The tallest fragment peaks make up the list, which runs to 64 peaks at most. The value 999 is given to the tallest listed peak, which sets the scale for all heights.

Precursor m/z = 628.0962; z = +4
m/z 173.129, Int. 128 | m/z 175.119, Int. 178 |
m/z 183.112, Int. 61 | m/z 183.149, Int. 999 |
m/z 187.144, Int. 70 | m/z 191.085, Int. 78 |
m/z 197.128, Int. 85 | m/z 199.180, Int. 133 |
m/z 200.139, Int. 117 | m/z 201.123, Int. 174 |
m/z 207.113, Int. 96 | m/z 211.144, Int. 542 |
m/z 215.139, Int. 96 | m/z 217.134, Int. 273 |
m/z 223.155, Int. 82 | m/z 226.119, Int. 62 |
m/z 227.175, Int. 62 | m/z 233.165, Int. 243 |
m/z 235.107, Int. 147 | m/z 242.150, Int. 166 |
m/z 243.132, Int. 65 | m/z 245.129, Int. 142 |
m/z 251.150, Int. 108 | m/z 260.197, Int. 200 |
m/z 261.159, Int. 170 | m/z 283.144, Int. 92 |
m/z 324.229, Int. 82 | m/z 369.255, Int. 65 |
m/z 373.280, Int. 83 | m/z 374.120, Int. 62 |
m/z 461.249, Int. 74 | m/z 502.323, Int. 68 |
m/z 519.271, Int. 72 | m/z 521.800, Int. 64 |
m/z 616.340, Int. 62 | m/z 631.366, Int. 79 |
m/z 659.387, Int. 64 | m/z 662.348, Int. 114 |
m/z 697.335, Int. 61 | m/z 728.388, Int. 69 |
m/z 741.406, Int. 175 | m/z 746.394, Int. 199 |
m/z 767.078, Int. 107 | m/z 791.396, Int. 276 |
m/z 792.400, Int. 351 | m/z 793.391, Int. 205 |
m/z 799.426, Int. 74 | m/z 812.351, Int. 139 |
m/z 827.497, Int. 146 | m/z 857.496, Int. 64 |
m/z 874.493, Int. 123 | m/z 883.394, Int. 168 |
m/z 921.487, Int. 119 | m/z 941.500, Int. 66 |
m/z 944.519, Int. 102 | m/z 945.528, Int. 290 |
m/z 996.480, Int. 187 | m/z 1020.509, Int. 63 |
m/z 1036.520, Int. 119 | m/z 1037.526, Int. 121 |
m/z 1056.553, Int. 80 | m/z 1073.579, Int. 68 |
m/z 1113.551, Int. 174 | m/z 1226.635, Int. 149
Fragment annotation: 260.197 = y(2) +LK, 373.280 = y(3) +L, 187.144 = y(3)^2+, 502.323 = y(4) +E, 631.366 = y(5) +E, 746.394 = y(6) +D, 874.493 = y(7) +K, 945.528 = y(8) +A, 1073.579 = y(9) +Q, 767.078 = y(19)^3+, 211.144 = b(2) +PL, 324.229 = b(3) +L, 662.348 = b(11)^2+, 728.388 = y(6)-H2O, 1056.553 = y(9)-NH3, 183.149 = a(2), 374.120 = int DEE
Best match: PLLQVTRQEEELQAKDEELLK
Match probability: 99%
Modified residues: none
Molecular formula: C109H185N29O38
Theoretical neutral mass: 2508.3435 Da
Mass error: +4.8 ppm
Explained intensity: 35%
Precursor neutral mass: 2508.356 Da
Order not shown by the fragments: P1-L2, Q4-E11, L20-K21

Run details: Material from Homo sapiens was analysed. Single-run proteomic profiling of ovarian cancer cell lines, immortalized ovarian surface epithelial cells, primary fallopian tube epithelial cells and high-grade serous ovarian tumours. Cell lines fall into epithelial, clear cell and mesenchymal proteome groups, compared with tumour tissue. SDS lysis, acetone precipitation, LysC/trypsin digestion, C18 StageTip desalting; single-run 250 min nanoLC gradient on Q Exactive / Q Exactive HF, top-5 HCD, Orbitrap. enzyme=trypsin. Frag. method: HCD.